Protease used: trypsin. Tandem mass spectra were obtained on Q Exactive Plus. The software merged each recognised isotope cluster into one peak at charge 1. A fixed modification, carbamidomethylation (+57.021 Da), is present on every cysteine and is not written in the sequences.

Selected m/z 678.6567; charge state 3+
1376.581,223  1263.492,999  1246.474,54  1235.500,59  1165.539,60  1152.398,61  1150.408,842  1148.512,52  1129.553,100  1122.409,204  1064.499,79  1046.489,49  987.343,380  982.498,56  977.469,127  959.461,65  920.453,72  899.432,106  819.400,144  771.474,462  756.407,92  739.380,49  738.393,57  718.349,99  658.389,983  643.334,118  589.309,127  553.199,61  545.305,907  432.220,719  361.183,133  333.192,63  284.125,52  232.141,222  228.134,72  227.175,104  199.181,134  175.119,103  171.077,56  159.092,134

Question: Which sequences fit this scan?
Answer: DGFDAHNDDYLILLAEGR
How sure: secure

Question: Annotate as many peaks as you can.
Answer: y1 at 175.119, y2 at 232.141, y3 at 361.183, y4 at 432.220, y5 at 545.305, y6 at 658.389, y7 at 771.474, b9 at 987.343, b10 at 1150.408, b11 at 1263.492, b12 at 1376.581, b11-NH3 at 1246.474, a10 at 1122.409, a11 at 1235.500, internal LI-CO at 199.181, internal LI at 227.175

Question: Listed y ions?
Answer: y1, y2, y3, y4, y5, y6 and y7.